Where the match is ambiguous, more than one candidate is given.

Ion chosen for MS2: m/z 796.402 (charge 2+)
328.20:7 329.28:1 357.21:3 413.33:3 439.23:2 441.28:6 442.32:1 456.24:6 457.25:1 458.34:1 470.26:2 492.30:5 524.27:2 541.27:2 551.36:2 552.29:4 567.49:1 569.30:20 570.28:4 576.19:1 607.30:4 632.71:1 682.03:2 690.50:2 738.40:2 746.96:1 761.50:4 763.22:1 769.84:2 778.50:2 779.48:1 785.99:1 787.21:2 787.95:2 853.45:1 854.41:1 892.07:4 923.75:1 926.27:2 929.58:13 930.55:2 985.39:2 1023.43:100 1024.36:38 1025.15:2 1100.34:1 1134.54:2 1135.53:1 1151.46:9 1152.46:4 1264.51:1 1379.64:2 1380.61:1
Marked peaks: 328.20 = b_3, 413.33 = a_4, 441.28 = b_4, 442.32 = b_4 isotope, 492.30 = y_4, 541.27 = a_5, 552.29 = b_5-NH3, 569.30 = b_5, 570.28 = b_5 isotope, 607.30 = y_5, 690.50 = y_12++, 926.27 = y_8, 1023.43 = y_9, 1024.36 = y_9 isotope, 1151.46 = y_10, 1152.46 = y_10 isotope, 1379.64 = y_12, 1380.61 = y_12 isotope
Match: VLDLQPMGMDGFLR - very strong, 99%
Mods: none; Molecular formula: C70H114N18O20S2; Intensity explained: 74%; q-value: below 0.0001; Residues whose order the peaks leave open: V1-L2, M7-M9, G11-R14

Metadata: Origin (species): Magallana gigas. The sample: material: gill mitochondria; extract: phosphoprotein-enriched mitochondrial proteins. Enzyme used for proteolysis: trypsin. Fragments were measured at unit resolution, so match them within 0.5 m/z.